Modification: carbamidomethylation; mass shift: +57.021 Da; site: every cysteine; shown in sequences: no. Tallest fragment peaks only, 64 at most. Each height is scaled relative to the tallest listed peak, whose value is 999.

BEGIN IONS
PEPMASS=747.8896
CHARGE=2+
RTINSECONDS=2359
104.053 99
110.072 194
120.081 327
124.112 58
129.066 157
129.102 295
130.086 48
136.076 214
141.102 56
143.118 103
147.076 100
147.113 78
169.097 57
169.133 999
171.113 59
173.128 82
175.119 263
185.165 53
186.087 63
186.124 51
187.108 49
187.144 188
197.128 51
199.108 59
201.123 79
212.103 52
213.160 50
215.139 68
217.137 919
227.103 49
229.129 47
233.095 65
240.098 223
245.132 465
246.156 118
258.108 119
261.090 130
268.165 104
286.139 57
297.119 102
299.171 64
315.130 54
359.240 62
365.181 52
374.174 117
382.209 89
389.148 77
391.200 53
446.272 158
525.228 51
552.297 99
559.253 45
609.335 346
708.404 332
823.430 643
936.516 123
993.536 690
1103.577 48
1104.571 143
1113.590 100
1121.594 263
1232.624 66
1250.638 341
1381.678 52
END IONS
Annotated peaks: a2+ 217.137, y9+ 993.536, y7+ 823.430, b2+ 245.132, y5+ 609.335, y11+ 1250.638, y6+ 708.404, y1+ 175.119, y10+ 1121.594, EQ-H2O internal 240.098, immonium Y 136.076, y4+ 446.272, y10-NH3+ 1104.571, ME internal 261.090, y8+ 936.516, EQ internal 258.108, y2+ 246.156, b3+ 374.174, GI-CO internal 143.118, EQG-H2O internal 297.119, y10-H2O++ 552.297, immonium M 104.053, SL-CO internal 173.128, SL internal 201.123, MEQ internal 389.148, y11-H2O+ 1232.624, ME-CO internal 233.095, QGI internal 299.171, QG internal 186.087, y3+ 359.240, GI internal 171.113, GID internal 286.139, EQG internal 315.130, y12+ 1381.678, y10-H2O+ 1103.577, y2-NH3+ 229.129, b5+ 559.253
Leading candidate: LMEQGIDVYSLAR (prob. 99%)
Modifications: none; Molecular formula: C65H107N17O21S; Precursor error: +6.6 ppm; Intensity explained: 67%; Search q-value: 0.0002; Source protein: Xanthine phosphoribosyltransferase (xpt, C7GE66); Observed mass: 1493.765 Da; Residues whose order the peaks leave open: none

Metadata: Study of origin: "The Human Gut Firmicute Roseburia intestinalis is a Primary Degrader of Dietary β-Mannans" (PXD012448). The sample was sourced from Roseburia intestinalis L1-82. Sample details: strain: L1-82; genome: PRJNA30005; medium: YCFA with 0.5% acetylated galactoglucomannan; time: mid-exponential phase. Proteolysis: trypsin. Data were collected with HCD fragmentation on Q Exactive.